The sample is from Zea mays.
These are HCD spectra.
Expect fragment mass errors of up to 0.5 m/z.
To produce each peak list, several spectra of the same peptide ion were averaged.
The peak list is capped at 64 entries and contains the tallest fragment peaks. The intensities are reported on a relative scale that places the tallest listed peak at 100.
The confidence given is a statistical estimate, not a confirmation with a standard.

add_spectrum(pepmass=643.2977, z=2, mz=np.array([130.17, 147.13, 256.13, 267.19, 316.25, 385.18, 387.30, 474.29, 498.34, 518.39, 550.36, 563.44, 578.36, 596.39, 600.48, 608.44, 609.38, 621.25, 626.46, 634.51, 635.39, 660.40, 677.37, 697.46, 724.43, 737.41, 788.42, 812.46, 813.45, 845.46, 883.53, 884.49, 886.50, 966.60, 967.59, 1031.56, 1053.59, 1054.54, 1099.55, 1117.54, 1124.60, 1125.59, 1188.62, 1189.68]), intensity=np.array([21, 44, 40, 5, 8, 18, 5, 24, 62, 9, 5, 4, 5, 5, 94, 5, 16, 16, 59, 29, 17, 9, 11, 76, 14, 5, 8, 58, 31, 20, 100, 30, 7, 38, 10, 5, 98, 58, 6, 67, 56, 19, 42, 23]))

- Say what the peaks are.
    147.13 y1 +K
  498.34 y4 +GFF
  626.46 y5 +Q
  697.46 y6 +A
  812.46 y7 +D
  883.53 y8 +A
  1117.54 y10 +SM[Oxidation]
  1188.62 y11 +A
  256.13 b3 +PAS
  474.29 b5 +M[Oxidation]A
  660.40 b7 +DA
  788.42 b8 +Q
  845.46 b9 +G
  130.17 y1-NH3
  608.44 y5-H2O
  609.38 y5-NH3
  1099.55 y10-H2O
  550.36 y10-H2O++
  385.18 b4-H2O
  634.51 precursor-H2O++
  813.45 y7 13C
  884.49 y8 13C
  1189.68 y11 13C

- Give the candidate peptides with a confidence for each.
  PASM[Oxidation]ADAQGFFK
Certainty: confident, 99%

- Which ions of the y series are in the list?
  y1, y4, y5, y6, y7, y8, y10 and y11.